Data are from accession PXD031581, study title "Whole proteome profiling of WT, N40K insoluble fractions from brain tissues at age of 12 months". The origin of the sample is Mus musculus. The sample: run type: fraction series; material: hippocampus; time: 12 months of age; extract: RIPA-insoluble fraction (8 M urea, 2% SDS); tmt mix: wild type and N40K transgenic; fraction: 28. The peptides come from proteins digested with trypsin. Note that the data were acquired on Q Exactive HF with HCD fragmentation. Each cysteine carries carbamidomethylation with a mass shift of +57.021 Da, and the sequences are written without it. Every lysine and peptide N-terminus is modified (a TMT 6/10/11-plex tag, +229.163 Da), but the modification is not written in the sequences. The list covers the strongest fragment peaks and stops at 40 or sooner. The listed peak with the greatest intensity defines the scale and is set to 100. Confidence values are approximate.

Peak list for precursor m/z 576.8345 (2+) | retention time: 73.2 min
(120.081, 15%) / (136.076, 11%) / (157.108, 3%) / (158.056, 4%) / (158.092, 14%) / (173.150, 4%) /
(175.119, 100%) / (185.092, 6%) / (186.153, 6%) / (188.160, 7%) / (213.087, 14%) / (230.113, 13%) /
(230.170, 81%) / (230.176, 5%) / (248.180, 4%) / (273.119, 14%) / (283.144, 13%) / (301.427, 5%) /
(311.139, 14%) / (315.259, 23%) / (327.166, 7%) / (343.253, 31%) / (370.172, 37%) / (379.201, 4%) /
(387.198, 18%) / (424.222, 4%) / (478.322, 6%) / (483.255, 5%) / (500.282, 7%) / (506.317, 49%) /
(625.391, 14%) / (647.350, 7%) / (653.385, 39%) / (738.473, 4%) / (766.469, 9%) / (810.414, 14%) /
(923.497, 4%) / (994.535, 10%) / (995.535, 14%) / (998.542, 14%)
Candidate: IYFLPDR
Reliability: 99%
Modifications: only the fixed ones | Calculated mass: 1151.6542 Da | Mass error: +0.2 ppm | Matched intensity: 85% | Backbone bonds with an ion: 5 of 6 | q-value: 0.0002 | From protein: Regulating synaptic membrane exocytosis protein 2 (Rims2, Q9EQZ7) | Organism: Mus musculus | Order taken from the database: P5-D6
Fragment matches: [(120.081, "immonium F"), (136.076, "immonium Y"), (157.108, "y1-18"), (158.092, "y1-17"), (175.119, "y1"), (185.092, "int(PD-28)"), (213.087, "int(PD)"), (230.170, "intact tag"), (273.119, "y2-17"), (283.144, "int(YF-28)"), (311.139, "int(YF)"), (315.259, "a1"), (343.253, "b1"), (370.172, "y3-17"), (387.198, "y3"), (424.222, "int(YFL)"), (478.322, "a2"), (483.255, "y4-17"), (500.282, "y4"), (506.317, "b2"), (625.391, "a3"), (647.350, "y5"), (653.385, "b3"), (738.473, "a4"), (766.469, "b4"), (810.414, "y6")]